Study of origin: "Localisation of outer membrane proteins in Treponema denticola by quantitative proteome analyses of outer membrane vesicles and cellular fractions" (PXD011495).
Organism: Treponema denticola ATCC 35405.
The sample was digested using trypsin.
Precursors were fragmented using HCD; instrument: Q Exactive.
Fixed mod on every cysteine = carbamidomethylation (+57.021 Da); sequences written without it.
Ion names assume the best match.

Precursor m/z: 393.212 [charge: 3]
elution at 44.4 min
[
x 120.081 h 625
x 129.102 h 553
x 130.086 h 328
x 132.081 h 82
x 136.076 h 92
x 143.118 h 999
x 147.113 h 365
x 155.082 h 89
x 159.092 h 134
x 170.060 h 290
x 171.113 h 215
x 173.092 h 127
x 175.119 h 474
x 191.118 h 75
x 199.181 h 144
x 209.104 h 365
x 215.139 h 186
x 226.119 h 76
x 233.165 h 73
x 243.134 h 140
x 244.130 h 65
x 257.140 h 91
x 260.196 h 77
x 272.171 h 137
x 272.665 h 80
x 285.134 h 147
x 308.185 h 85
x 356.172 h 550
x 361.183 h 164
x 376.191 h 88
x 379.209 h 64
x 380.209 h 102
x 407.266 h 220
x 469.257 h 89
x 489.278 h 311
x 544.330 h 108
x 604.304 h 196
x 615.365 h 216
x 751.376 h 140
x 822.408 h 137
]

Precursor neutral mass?
The neutral mass is 1176.614 Da, from (m/z − 1.00728) × 3.

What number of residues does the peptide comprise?
Length: 10 residues.

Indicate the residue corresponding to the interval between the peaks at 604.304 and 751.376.
A residue mass of 147.068, that of phenylalanine (F), matches the observed gap of 147.072.

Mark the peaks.
y1 175.119, y3 361.183, y4 489.278, y5 604.304, y6 751.376, y6(2+) 376.191, y7 822.408, a2 199.181, F immonium 120.081

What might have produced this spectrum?
* ILEAFDKADR (very strong, 99%)

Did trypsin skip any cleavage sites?
missed=1; after K7.

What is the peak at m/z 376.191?
m/z 376.191 corresponds to y6(2+), i.e. the last 6 residues (FDKADR), charge 2+.

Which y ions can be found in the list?
y1, y3, y4, y5, y6 and y7.

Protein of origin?
Lipoprotein, putative (TDE_0939, Q73P60), residues 79 to 88.